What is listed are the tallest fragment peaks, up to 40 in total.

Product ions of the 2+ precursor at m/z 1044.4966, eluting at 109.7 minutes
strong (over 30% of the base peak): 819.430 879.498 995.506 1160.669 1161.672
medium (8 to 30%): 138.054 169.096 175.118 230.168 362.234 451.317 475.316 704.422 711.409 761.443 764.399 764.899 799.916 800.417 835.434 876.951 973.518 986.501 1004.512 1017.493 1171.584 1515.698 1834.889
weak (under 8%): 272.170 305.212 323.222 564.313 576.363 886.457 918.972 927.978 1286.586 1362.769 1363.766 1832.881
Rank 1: [+304.2071]-GITQGPDES[+79.9663]PSAFLER - 0.99
Mods: a TMTpro tag on the N-terminus and phosphorylation on S9; Molecular formula: C81[13C]7H140N21[15N]2O33P
Annotated peaks: y1 (175.12); y4 (564.31); y7 (819.43); b1 (362.23); b2 (475.32); b3 (576.36); b4 (704.42); b5 (761.44); b7 (973.52); y9-H3PO4 (1017.49); y12-H3PO4 (1286.59); y14-H3PO4 (1515.70); b9-H3PO4 (1171.58); prec-H3PO4(2+) (995.51); cleaved tag (305.21)

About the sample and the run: Conditions of this sample: fraction: 7. Enzyme used for proteolysis: trypsin. Fragmentation = HCD.